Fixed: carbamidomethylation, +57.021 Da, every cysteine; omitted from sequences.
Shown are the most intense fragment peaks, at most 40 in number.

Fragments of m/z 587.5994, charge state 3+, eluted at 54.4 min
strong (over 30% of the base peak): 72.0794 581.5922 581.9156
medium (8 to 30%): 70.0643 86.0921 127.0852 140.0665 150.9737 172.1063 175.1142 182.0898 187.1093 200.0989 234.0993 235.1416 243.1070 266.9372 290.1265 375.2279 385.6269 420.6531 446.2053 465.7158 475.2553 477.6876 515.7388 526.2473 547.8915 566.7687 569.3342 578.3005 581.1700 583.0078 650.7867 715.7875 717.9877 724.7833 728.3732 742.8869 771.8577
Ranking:
- QAICGSDALFVNGSQR + a potassium ion in place of a proton (+37.956 Da) (site open): 40%
Precursor neutral mass: 1759.776 Da
Peaks accounted for:
  72.0794 V immonium
  172.1063 a2
  182.0898 b2-18
  581.5922 p-18^3
  581.9156 p-17^3
  715.7875 y13-18^2

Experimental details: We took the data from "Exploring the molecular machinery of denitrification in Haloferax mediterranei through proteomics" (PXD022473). Origin (species): Haloferax mediterranei ATCC 33500. The sample: strain: R-4 (ATCC 33500); material: membrane fraction (detergent micelles); genotype: wild type; treatment: anaerobic with 50 mM nitrate (denitrifying); time: 6 days anaerobic incubation; medium: 20% salt water with 0.5% yeast extract; extract: Triton X-100 solubilised membrane proteins; method: reversed-phase peptide LC, positive ESI QTOF, Auto MS/MS. For digestion, trypsin was used. Fragmented using CID.